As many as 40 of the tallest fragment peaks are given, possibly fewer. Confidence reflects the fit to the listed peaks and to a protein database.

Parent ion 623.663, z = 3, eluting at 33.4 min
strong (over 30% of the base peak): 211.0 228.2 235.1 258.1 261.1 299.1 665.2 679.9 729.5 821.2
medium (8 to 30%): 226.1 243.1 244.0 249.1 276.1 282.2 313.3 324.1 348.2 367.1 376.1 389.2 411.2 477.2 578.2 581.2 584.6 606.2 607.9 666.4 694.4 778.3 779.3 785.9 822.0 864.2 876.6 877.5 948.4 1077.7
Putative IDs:
- VQALVSGHEGILSTTDNK	high
Mods: none | Bonds covered: 12 of 17 | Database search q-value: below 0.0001 | Taxon: Bacillus subtilis | Measured neutral mass: 1867.967 Da | Order taken from the database: V1-Q2, S6-G7, H8-E9, G10-I11, N17-K18
Assigned peaks:
y2	261.1
y3	376.1
y4	477.2
y5	578.2
y6	665.2
y7	778.3
y9	948.4
y11^2	607.9
y13^2	679.9
y14^2	729.5
y15^2	785.9
y16^2	821.2
b2	228.2
b3	299.1
y2-H2O	243.1
y17-H2O^2	876.6
b2-NH3	211.0
b3-NH3	282.2
b6-NH3	581.2
y7 iso1	779.3

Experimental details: organism=Bacillus subtilis subsp. subtilis NCIB 3610 = ATCC 6051 = DSM 10. Sample details: strain: NCIB 3610; material: pellicle biofilm cells; time: 28 h. The proteins underwent trypsin digestion. Tandem mass spectra were obtained by HCD. MS2 resolution: low (0.5 m/z tolerance).